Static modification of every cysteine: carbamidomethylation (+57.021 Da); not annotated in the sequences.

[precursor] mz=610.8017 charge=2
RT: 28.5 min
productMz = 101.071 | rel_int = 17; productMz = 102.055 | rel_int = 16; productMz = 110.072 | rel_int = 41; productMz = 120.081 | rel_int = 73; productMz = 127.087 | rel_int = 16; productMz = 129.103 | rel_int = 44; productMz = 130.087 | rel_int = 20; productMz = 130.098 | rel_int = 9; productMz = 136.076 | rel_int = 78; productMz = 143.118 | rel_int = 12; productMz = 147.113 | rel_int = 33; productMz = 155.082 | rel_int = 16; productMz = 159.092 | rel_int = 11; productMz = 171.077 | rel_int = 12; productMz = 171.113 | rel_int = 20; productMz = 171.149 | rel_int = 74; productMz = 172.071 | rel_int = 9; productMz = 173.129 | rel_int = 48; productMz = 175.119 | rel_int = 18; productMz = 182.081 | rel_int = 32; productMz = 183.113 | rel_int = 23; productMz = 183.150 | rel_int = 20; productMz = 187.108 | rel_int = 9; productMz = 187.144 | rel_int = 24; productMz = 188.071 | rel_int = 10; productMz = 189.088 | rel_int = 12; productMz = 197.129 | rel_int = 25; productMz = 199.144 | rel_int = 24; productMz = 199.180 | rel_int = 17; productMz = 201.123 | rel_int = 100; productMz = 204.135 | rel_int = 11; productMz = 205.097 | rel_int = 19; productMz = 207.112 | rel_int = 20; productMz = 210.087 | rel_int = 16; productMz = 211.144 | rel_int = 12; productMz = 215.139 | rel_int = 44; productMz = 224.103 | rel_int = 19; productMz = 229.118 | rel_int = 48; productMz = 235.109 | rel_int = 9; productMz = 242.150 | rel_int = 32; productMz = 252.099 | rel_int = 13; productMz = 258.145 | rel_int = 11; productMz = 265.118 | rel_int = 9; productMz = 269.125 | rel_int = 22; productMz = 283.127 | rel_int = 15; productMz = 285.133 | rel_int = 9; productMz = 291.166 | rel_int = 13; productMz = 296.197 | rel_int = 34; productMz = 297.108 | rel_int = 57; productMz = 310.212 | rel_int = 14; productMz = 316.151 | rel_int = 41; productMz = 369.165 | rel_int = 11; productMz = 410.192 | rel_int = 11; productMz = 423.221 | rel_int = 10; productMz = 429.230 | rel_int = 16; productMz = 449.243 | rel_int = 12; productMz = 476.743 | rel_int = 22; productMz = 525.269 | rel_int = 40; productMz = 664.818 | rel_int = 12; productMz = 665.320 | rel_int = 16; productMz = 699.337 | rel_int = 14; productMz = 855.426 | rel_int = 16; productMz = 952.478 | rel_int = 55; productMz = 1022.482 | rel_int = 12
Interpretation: NGPPGVFEFEK, 99%
PTMs: none
Calculated monoisotopic mass: 1219.5873 Da
Error: +1.2 ppm
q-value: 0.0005
Protein match: Phosphoglycerate kinase (PGK1, P00560)
Location: 335-345
Species: Saccharomyces cerevisiae
Precursor neutral mass: 1219.589 Da
Specificity: one end was not made by the enzyme
Stretches of unproven order: N1-G2, G5-V6, F7-E8, F9-E10
Matched peaks: 102.055: Imm-E | 120.081: Imm-F | 129.103: y1-H2O | 130.087: y1-NH3 | 147.113: y1 | 172.071: b2 | 252.099: b3-NH3 | 258.145: y2-H2O | 269.125: b3 | 423.221: y3 | 476.743: y8²⁺ | 525.269: y9²⁺ | 699.337: y5 | 855.426: y7 | 952.478: y8

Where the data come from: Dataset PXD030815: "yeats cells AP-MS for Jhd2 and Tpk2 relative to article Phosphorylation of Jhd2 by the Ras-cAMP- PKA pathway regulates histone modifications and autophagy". Sample from Saccharomyces cerevisiae. Conditions of this sample: material: affinity-purified protein complexes from cell lysate; medium: YPD rich medium; time: grown to OD600 1.0; extract: anti-FLAG or IgG bead affinity purification, on-bead trypsin digest. The peptides come from proteins digested with trypsin. Fragmentation: HCD; instrument: Q Exactive HF.